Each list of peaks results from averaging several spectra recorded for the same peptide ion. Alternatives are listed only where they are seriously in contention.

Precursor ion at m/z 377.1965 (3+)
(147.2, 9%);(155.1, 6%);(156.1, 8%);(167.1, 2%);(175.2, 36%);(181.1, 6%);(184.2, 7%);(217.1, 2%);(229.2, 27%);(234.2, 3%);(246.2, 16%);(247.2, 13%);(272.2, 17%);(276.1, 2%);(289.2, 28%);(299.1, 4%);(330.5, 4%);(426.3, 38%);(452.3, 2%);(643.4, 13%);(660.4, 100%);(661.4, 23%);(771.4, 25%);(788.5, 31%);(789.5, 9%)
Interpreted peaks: 175.2 (y(1)+ +R); 289.2 (y(2)+ +N); 426.3 (y(3)+ +H); 660.4 (y(5)+ +YA); 330.5 (y(5)++); 788.5 (y(6)+ +Q); 229.2 (b(2)+ +LD); 272.2 (y(2)-NH3+); 643.4 (y(5)-NH3+); 771.4 (y(6)-NH3+); 452.3 (b(4)-H2O+); 661.4 (y(5)+ isotope); 789.5 (y(6)+ isotope)
Top hit: LDLQYAHNR, secure
Explained intensity: 82%
Bonds covered: 6 of 8

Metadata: Sample from Zea mays. Fragmentation used: HCD. Fragment m/z values are accurate only to about 0.5.